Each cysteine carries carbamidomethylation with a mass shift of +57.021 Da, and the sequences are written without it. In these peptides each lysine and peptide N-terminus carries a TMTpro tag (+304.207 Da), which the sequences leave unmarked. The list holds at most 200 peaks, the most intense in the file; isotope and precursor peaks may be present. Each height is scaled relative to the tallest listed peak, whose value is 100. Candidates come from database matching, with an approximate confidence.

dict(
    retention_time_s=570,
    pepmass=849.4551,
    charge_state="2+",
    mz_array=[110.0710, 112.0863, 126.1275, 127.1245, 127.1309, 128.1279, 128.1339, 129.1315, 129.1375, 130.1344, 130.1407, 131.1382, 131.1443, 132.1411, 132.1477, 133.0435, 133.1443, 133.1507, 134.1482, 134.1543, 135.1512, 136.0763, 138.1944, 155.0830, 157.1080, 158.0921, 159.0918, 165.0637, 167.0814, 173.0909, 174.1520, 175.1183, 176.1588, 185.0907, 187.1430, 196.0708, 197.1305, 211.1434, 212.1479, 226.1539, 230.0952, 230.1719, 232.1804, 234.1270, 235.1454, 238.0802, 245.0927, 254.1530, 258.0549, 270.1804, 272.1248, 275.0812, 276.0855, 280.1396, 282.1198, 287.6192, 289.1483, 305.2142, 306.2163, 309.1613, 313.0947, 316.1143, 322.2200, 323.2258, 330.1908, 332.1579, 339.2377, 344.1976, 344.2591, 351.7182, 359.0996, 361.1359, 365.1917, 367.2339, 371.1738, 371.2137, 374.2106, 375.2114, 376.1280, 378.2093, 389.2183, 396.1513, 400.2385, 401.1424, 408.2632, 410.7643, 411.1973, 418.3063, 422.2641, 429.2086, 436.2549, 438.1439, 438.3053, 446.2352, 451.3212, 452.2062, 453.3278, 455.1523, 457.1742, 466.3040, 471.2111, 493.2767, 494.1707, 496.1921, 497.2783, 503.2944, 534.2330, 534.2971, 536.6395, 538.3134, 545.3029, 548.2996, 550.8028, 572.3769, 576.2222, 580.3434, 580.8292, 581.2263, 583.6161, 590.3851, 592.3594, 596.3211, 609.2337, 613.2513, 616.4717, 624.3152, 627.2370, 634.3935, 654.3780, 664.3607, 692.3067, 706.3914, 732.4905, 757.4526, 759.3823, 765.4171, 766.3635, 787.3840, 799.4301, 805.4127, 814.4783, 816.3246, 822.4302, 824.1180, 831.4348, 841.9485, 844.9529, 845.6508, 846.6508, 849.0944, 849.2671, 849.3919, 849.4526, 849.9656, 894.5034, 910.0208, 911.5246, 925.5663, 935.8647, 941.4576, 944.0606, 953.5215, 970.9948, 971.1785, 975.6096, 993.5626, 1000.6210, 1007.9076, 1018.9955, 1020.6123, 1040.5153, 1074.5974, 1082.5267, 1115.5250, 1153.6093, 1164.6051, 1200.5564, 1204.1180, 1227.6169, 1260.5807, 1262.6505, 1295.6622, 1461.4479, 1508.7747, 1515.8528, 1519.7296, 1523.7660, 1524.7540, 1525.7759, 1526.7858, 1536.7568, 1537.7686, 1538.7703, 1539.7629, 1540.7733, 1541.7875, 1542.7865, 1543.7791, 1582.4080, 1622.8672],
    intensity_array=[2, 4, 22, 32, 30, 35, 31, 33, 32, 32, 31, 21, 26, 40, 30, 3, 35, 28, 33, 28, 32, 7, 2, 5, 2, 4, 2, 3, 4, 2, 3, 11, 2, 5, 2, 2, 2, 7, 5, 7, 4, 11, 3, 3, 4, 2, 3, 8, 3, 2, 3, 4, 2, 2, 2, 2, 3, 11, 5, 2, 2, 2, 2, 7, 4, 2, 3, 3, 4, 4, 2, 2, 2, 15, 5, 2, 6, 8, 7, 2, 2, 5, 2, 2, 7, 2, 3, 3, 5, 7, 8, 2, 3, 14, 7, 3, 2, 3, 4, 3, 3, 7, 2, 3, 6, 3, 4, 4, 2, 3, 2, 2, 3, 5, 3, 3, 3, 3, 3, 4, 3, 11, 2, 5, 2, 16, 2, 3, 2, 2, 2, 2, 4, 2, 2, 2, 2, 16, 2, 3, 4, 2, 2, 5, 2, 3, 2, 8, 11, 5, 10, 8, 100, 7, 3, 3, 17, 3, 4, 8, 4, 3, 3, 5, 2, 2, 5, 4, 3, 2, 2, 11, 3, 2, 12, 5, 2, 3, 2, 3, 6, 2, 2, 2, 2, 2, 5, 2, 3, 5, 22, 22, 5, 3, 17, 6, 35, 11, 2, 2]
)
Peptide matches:
1. MGMYPGVLVPSSR (prob. 0.99)
Modified residues: only the fixed ones
Molecular formula: C69[13C]7H125N17[15N]2O20S2
Calculated mass: 1696.8965 Da
Precursor error: -0.5 ppm
Share of listed intensity explained: 59%
Protein: Arylsulfatase A (ARSA, P15289)
Protein's organism: Homo sapiens
Neutral mass: 1696.896 Da
Stretches of unproven order: P10-S12
Fragment annotation: y1 +R 175.12, y4 +PSS 446.24, y5 +V 545.30, y7 +VL 757.45, y8 +G 814.48, y9 +P 911.52, y10 +Y 1074.60, y12 +GM 1262.65, b1 +M 436.25, b2 +G 493.28, b3 +M 624.32, b4 +Y 787.38, b6 +PG 941.46, b7 +V 1040.52, b8 +L 1153.61, b12 1523.77, y1-H2O 157.11, y1-NH3 158.09, y3-NH3 332.16, y4-NH3 429.21, y9-NH3 894.50, a1 408.26, a3 596.32, a4 759.38, parent++ 849.45, internal-GVL 270.18, internal-PSS 272.12, internal-PGVL 367.23, internal-PGVLV 466.30, imm. R-NH3 112.09, imm. Y 136.08, cleaved tag 305.21, tag reporter 126.13, tag reporter 127.12, tag reporter 127.13, tag reporter 128.13, tag reporter 128.13, tag reporter 129.13, tag reporter 129.14, tag reporter 130.13, tag reporter 130.14, tag reporter 131.14, tag reporter 131.14, tag reporter 132.14, tag reporter 132.15, tag reporter 133.14, tag reporter 133.15, tag reporter 134.15, tag reporter 134.15, tag reporter 135.15, cleaved tag isotope 306.22

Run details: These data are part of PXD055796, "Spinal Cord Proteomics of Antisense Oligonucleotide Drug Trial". Sample from Homo sapiens. Sample details: run type: fraction series; material: spinal cord tissue; extract: high-pH reversed-phase peptide fraction; fraction: 24. Proteins were proteolysed with trypsin. Fragment spectra were generated by HCD and measured on Orbitrap Astral.